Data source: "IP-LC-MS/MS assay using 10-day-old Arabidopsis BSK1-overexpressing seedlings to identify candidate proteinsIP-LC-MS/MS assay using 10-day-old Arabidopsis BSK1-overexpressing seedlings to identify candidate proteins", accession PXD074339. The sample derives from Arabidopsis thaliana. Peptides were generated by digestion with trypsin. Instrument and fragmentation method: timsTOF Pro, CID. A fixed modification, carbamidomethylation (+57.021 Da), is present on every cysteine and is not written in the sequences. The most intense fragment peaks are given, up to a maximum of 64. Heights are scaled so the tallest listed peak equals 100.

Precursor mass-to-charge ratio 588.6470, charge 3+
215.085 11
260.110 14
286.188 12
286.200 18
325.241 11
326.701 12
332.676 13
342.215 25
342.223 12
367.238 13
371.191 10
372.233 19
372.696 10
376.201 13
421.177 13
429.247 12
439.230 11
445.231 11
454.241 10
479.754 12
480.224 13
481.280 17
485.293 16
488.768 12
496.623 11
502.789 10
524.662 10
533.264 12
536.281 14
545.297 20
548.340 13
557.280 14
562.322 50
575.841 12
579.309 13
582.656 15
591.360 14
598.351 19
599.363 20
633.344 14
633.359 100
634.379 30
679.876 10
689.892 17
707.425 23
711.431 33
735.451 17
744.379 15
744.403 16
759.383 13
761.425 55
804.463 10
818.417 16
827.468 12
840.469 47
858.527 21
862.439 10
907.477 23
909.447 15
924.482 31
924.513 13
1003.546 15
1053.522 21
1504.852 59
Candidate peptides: {"CVKPLLEYQACVKR": "90%"}
Chemical formula: C77H130N22O21S2; Monoisotopic mass: 1762.9222 Da; Intensity explained: 40%; Cleavages seen: 7 of 13; Order taken from the database: C1-V2, K3-L5, C11-R14
Identified fragments: 260.110 b2 | 286.188 y2-NH3 | 372.696 y6-NH3^2+ | 421.177 int. EYQ | 454.241 y7-NH3^2+ | 545.297 y4-NH3 | 562.322 y4 | 582.656 precursor-H2O^3+ | 598.351 b5 | 633.344 y5 | 679.876 y11-H2O^2+ | 711.431 b6 | 744.379 y6-NH3 | 744.403 y12-NH3^2+ | 761.425 y6 | 840.469 b7 | 924.482 y7 | 1003.546 b8 | 1053.522 y8 | 1504.852 y12